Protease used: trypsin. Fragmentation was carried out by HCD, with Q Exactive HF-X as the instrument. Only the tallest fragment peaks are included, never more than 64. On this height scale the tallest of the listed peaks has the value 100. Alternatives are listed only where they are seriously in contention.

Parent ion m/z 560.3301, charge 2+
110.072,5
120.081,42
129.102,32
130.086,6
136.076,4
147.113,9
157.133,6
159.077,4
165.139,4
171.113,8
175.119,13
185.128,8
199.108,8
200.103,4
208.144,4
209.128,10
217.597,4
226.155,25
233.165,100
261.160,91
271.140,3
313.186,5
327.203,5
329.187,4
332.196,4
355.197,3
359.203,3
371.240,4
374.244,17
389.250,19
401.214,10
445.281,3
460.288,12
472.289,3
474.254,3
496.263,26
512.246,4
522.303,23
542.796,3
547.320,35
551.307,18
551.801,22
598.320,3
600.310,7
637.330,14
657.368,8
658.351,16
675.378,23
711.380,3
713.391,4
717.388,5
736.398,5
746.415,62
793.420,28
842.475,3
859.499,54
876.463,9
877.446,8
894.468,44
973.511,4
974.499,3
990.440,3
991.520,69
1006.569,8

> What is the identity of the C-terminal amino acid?
Lysine, written K.

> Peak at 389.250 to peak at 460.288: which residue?
The residue matching the gap of 71.038 is alanine (A), residue mass 71.037.

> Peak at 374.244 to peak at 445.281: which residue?
Here the gap is 71.037, a match for alanine (A) with its residue mass of 71.037.

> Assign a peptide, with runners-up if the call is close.
LFLAQSAK[GG]K
Confidence: 99%

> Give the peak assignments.
120.081 → imm. F
129.102 → y1-18
130.086 → y1-17
147.113 → y1
157.133 → LA-28 internal
159.077 → SA internal
185.128 → LA internal
200.103 → AQ internal
233.165 → a2
261.160 → b2
313.186 → LAQ internal
329.187 → y5-18^2
332.196 → FLA internal
371.240 → y2-18
374.244 → b3
389.250 → y2
401.214 → SAK[GG] internal
445.281 → b4
460.288 → y3
547.320 → y4
657.368 → y5-18
658.351 → y5-17
675.378 → y5
746.415 → y6
842.475 → y7-17
859.499 → y7
1006.569 → y8

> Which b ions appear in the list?
b2, b3 and b4.

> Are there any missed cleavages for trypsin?
Missed cleavages: none.